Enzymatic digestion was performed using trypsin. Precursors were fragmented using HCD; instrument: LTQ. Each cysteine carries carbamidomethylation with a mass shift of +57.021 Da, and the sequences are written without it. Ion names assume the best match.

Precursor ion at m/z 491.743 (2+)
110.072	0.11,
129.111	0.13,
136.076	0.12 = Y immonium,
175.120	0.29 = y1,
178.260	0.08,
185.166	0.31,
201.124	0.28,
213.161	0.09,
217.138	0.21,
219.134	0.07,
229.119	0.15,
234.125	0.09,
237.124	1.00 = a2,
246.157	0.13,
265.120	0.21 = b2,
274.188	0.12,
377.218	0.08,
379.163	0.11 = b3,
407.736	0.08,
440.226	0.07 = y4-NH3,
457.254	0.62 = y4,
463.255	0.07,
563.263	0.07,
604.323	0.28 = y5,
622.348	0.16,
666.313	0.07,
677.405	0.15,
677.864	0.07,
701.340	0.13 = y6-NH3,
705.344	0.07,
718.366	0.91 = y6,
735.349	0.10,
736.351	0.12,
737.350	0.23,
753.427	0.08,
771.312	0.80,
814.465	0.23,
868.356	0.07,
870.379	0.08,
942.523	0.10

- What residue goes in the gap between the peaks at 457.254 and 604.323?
  The residue mass of phenylalanine (F) is 147.068, which matches the gap of 147.069.

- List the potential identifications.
  TYNFPQGR (99%)

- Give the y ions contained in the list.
  y1, y4, y5 and y6.

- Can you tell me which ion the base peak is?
  You are looking at a2 at m/z 237.124, which corresponds to the first 2 residues (TY), charge 1+, minus CO.